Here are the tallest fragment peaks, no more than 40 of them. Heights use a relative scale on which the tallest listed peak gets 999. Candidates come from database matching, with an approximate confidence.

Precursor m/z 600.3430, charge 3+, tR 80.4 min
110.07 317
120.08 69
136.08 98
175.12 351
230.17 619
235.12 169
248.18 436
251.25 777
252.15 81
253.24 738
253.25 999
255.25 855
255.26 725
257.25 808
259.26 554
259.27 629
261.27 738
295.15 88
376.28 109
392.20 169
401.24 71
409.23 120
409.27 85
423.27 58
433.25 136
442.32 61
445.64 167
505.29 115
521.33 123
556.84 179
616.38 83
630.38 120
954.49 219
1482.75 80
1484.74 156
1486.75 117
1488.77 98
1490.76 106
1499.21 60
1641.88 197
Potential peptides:
- [+229.1629]-GNSK[+229.1629]PVAFMPHR (0.90)
Molecular formula: C75[13C]8H133N21[15N]2O19S | Error: -0.3 ppm | Protein's organism: Mytilus galloprovincialis | Measured neutral mass: 1798.007 Da
Fragment matches:
immonium H	110.07
immonium F	120.08
y1	175.12
whole tag	230.17
y2-NH3	295.15
y3-NH3	392.20
b2	401.24
y3	409.23
b4^2	423.27
b6^2	521.33
b7^2	556.84
b8^2	630.38
y8	954.49

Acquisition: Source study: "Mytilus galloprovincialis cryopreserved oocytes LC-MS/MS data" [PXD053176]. Taxon: Mytilus galloprovincialis. Sample conditions: material: oocytes; multiplexed conditions: seawater control, DMSO 1.5 M, ethylene glycol 1.5 M, each cryoprotectant with flash freezing or monitored slow freezing; fraction: 8. Proteins were digested with trypsin. Note that the instrument was LTQ Orbitrap Elite.